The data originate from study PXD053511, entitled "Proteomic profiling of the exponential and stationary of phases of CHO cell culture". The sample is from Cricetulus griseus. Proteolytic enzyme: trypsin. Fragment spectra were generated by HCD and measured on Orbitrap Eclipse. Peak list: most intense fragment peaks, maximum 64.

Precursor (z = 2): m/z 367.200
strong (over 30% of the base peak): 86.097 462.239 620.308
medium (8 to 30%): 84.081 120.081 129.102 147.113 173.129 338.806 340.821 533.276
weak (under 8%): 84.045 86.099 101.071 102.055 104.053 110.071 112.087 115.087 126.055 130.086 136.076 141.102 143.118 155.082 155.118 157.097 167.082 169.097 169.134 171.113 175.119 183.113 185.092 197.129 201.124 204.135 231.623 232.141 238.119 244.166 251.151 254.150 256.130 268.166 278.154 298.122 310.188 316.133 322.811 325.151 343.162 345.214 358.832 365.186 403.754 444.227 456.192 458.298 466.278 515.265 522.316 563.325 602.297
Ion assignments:
84.081 imm K-NH3
86.097 imm L/I
104.053 imm M
129.102 y1-H2O
130.086 y1-NH3
141.102 internal AP-CO
147.113 y1
157.097 internal PS-CO
167.082 internal PS-H2O
169.097 internal AP
173.129 a2
183.113 b2-H2O
185.092 internal PS
201.124 b2
231.623 y4(2+)
238.119 internal SAP-H2O
244.166 a3
254.150 b3-H2O
256.130 internal SAP
278.154 y2
298.122 internal PSM-H2O
316.133 internal PSM
343.162 internal SAPS
365.186 y3
444.227 y4-H2O
462.239 y4
515.265 y5-H2O
533.276 y5
602.297 y6-H2O
620.308 y6
Peptide: ISAPSMK
Match confidence: confident, 99%
Alternative assignments: none found
Molecular formula: C31H56N8O10S; Calculated monoisotopic mass: 732.3840 Da; Residues the ladder does not order: none